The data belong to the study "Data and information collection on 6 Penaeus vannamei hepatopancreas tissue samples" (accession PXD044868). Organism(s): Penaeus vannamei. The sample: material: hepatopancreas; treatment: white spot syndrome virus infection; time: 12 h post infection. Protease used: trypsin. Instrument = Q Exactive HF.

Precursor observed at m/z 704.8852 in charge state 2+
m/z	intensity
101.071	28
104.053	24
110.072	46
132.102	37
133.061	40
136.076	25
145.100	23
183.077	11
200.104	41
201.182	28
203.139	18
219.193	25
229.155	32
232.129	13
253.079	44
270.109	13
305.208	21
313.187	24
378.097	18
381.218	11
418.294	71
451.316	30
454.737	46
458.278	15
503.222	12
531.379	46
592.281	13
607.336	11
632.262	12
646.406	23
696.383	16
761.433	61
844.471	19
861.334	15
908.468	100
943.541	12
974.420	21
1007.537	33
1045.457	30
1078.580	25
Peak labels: 908.468 [b5], 418.294 [b1], 761.433 [b4], 531.379 [b2], 200.104 [int(AQ)], 132.102 [y1], 1007.537 [b6], 101.071 [Q immonium], 1078.580 [b7], 104.053 [M immonium], 313.187 [y3-H2O], 646.406 [b3], 844.471 [b5-CH4SO], 378.097 [int(DDM(ox))], 203.139 [y2], 943.541 [b6-CH4SO]
Leading candidate: (itraq8)-LIDDM(ox)VAQAL
Chance of being right: 99%
Mods: an iTRAQ 8-plex tag on the N-terminus and oxidation on M5
Calculated monoisotopic mass: 1407.7586 Da
Share of listed intensity explained: 51%
Bonds covered: 9 of 9
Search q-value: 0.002
From protein: Isocitrate dehydrogenase [NADP] (C7M84_023456, A0A3R7SZS6)
Position in protein: 284-293
Species: Penaeus vannamei
Neutral mass: 1407.756 Da